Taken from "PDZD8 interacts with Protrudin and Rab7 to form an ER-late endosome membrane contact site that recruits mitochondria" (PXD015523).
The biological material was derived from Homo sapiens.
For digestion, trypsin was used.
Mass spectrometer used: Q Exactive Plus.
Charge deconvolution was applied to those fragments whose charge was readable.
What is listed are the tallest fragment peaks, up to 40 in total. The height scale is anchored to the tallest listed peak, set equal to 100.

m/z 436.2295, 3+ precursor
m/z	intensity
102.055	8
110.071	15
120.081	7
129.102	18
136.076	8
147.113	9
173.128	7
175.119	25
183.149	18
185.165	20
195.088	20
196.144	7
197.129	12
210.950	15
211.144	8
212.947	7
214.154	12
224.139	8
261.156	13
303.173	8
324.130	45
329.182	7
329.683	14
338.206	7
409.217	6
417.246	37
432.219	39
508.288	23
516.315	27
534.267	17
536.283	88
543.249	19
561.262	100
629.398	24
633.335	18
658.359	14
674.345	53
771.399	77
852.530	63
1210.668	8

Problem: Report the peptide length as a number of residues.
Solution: The peptide is 11 residues long.

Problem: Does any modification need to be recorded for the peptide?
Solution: No, nothing to report.

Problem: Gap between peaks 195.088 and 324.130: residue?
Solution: The step is 129.042; glutamate (E) has residue mass 129.043 and matches it.

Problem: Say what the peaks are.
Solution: {"y4": 561.262, "b5": 536.283, "y6": 771.399, "y5": 674.345, "b3": 324.130, "y3": 432.219, "y1": 175.119, "a5": 508.288, "b2": 195.088, "y4-H2O": 543.249, "internal PL-CO": 183.149, "b6": 633.335, "immonium H": 110.071, "internal VP": 197.129, "internal PL": 211.144, "immonium E": 102.055}

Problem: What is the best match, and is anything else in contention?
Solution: GHELVPLEQER
Match probability: 99%
Could also be: none

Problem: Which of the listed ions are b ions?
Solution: b2, b3, b5 and b6.

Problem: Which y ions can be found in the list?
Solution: y1, y3, y4, y5 and y6.

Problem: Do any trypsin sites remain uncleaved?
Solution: No.

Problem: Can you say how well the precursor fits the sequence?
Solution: The calculated m/z comes out at 436.2298, for an error of -0.8 ppm.